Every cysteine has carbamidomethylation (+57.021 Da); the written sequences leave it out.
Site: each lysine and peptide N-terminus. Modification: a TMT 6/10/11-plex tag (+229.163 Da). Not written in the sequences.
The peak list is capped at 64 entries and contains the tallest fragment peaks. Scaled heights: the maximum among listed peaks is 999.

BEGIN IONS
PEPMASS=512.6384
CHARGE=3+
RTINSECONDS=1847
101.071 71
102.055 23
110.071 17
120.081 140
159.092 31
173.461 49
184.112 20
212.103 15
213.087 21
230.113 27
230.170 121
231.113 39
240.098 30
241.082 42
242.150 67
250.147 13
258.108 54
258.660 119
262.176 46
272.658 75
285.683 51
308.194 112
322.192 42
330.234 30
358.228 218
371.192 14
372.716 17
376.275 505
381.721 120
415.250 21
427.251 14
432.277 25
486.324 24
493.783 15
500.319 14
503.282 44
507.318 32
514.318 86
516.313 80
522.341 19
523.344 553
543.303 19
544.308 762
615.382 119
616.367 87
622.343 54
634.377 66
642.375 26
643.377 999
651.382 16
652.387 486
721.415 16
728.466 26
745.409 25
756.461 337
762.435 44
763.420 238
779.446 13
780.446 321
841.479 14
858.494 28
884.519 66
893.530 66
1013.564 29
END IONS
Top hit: QWVIQEFK
Confidence: 0.99
Close rivals: none in contention
Modified residues: only the fixed ones
Calculated mass: 1534.8913 Da
Precursor error: +1.3 ppm
Share of listed intensity explained: 82%
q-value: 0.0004
Source protein: Protein farnesyltransferase/geranylgeranyltransferase type-1 subunit alpha (FNTA, P49354)
Position in protein: 207-214
Order taken from the database: none
Fragment matches: y1 (376.28); y2 (523.34); y2^2+ (262.18); y3 (652.39); y4 (780.45); y5 (893.53); b1 (358.23); b2 (544.31); b3 (643.38); b4 (756.46); b5 (884.52); b6 (1013.56); y3-H2O (634.38); y4-H2O (762.44); y4-NH3 (763.42); y4-H2O^2+ (381.72); a1 (330.23); a2 (516.31); a3 (615.38); a4 (728.47); int. QE-CO (230.11); int. QE-H2O (240.10); int. IQ (242.15); int. QE (258.11); int. IQE (371.19); Imm-Q (101.07); Imm-E (102.06); Imm-F (120.08); Imm-W (159.09); intact tag (230.17)

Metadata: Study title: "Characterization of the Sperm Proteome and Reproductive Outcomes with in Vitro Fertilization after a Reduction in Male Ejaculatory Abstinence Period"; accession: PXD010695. Biological source: Homo sapiens. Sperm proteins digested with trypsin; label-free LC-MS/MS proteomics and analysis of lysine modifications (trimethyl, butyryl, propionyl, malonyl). Sample details: material: sperm from semen; clinical group: normal. Protease: trypsin. The mass spectrometer used was Orbitrap Fusion, with HCD as the fragmentation method.